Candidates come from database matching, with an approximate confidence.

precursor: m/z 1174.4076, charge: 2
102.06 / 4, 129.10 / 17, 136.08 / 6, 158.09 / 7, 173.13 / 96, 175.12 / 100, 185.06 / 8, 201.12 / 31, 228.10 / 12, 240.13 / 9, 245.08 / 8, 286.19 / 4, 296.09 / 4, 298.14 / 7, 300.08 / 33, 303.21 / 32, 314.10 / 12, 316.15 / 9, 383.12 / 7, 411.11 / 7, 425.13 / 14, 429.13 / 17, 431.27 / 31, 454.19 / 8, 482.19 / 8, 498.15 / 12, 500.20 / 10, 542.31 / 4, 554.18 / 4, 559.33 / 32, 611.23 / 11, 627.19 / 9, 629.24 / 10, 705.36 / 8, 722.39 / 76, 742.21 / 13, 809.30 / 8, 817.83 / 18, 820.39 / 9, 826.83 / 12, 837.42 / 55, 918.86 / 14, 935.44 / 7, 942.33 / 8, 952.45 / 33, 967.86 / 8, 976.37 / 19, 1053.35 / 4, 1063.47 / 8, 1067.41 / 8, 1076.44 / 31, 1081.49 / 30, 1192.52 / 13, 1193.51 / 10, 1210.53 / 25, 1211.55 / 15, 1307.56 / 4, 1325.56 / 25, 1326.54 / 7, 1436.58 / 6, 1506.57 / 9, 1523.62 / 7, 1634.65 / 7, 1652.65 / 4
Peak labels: 175.12 (y1), 173.13 (a2), 722.39 (y5), 837.42 (y6), 952.45 (y7), 303.21 (y2), 559.33 (y4), 431.27 (y3), 201.12 (b2), 1081.49 (y8), 1325.56 (y10), 1210.53 (y9), 1192.52 (y9-H2O), 826.83 (y13-H3PO4^2+), 500.20 (b5-H3PO4), 629.24 (b6-H3PO4), 1193.51 (y9-NH3), 820.39 (y6-NH3), 316.15 (b3), 705.36 (y5-NH3), 245.08 (internal-DE), 158.09 (y1-NH3), 298.14 (b3-H2O), 1523.62 (y12-H3PO4), 1436.58 (y11-H2O), 136.08 (Imm-Y), 1652.65 (y13-H3PO4), 102.06 (Imm-E), 1307.56 (y10-H2O), 286.19 (y2-NH3), 542.31 (y4-NH3)
Proposed sequence: SLDS(ph)DES(ph)EDEEDDYQQKR (firm, 99%)
PTMs: phosphorylation on S4 and phosphorylation on S7; Elemental formula: C86H132N24O49P2; Share of listed intensity explained: 65%; Backbone bonds with an ion: 12 of 17; From protein: 28 kDa heat- and acid-stable phosphoprotein (PDAP1, Q13442); Location: 57-74; Protein's organism: Homo sapiens; Stretches of unproven order: S1-L2, S4-E8

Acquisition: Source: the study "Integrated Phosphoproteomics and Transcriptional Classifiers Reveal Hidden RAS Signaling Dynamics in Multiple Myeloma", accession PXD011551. The sample was prepared from Homo sapiens. Phosphoproteomics of human multiple myeloma cell lines to study RAS-related signaling. Here two lines, MM.1S and AMO-1, are profiled in three biological replicates each, label-free. Recorded for this sample: health: multiple myeloma; strain: MM.1S; extract: phosphopeptide enrichment (Fe3+-IMAC). Protein digestion was performed with trypsin. The peptide ions were fragmented by HCD; the mass spectrometer was Q Exactive Plus.